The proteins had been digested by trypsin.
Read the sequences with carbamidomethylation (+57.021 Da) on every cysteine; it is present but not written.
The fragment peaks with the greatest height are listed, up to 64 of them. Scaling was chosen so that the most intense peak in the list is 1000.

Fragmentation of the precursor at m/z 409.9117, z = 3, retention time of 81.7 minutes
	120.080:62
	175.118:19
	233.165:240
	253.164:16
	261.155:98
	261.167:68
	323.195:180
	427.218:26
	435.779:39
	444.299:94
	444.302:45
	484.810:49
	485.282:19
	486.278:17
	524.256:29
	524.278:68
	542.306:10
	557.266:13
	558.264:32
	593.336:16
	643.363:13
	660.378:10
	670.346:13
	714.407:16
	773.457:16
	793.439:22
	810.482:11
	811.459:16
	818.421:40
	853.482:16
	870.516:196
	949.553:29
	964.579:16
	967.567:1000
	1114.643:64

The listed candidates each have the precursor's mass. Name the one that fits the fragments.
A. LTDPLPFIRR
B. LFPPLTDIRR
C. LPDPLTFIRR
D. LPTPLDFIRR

Option B. Per candidate, the matched b and y ions number 4 for A, 8 for B, 3 for C and 3 for D.

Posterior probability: 0.99
Interpreted peaks: {"immonium F": 120.080, "y1+": 175.118, "a2+": 233.165, "b2+": 261.155, "y8+++": 323.195, "internal PLTD": 427.218, "y3+": 444.302, "y4-NH3+": 542.306, "y5-NH3+": 643.363, "y5+": 660.378, "y6+": 773.457, "y7-NH3+": 853.482, "y7+": 870.516, "y8-H2O+": 949.553, "y8+": 967.567, "y9+": 1114.643}